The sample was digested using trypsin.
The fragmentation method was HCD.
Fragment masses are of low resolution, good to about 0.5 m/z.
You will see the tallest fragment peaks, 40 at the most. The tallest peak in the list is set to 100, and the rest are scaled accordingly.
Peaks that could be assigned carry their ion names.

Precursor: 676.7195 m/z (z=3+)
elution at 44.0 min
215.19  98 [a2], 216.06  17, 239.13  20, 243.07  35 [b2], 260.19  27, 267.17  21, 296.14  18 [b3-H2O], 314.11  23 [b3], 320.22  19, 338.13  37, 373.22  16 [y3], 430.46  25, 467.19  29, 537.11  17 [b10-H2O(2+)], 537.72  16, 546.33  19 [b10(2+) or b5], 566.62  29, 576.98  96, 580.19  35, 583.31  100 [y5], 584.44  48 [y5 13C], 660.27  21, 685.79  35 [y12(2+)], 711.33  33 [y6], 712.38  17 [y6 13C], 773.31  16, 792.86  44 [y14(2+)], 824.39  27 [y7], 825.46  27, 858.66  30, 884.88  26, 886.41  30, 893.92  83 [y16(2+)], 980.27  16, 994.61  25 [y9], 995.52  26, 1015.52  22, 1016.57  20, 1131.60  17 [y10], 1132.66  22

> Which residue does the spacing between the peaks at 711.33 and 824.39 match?
The spacing of 113.06 matches leucine or isoleucine (L/I), whose residue mass is 113.08.

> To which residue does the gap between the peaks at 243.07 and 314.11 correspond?
The step is 71.04; alanine (A) has residue mass 71.04 and matches it.

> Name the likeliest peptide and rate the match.
ELAMTIHTHGIIQPIVVR, almost certain

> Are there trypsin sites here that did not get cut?
None present.